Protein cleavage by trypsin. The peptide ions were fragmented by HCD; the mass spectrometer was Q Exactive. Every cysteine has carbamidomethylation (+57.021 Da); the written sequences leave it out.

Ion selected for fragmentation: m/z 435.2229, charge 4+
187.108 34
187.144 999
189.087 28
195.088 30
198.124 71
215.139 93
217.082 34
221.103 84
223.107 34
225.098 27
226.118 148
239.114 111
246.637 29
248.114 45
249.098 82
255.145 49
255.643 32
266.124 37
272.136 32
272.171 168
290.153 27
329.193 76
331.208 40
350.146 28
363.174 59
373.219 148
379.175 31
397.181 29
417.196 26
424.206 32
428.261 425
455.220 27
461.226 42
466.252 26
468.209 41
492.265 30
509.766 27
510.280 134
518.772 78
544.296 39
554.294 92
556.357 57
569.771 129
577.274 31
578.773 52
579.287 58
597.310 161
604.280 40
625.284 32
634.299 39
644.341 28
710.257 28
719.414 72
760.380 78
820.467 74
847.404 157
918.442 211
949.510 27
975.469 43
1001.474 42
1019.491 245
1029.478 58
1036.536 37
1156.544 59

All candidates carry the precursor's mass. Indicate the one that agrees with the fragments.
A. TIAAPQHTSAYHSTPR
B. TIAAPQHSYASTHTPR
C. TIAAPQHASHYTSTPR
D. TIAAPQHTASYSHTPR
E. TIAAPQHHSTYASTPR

TIAAPQHTASYSHTPR, listed as D.

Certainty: near certain, 99%
Ions assigned:
a2	187.144
y9	1019.491
y8	918.442
y2	272.171
y5	597.310
y7	847.404
internal-PQ	226.118
y3	373.219
y4	510.280
y10-H2O++	569.771
internal-HT	239.114
b2	215.139
internal-HT-H2O	221.103
y6	760.380
internal-PQ-CO	198.124
internal-PQH	363.174
y10	1156.544
y10++	578.773
y2-NH3	255.145
y9-H2O	1001.474
y12+++	461.226
y11-NH3++	634.299
internal-QH	266.124
y7++	424.206
y4++	255.643
y4-H2O	492.265
y4-H2O++	246.637
internal-HTAS	397.181
internal-SH	225.098
y5-H2O++	290.153
Apparently also in the isolation window: TPASETYKPVGR (3+, m/z 435.90): y3 331.208, y4 428.261, y5 556.357, y7 820.467, y8 949.510, y9 1036.536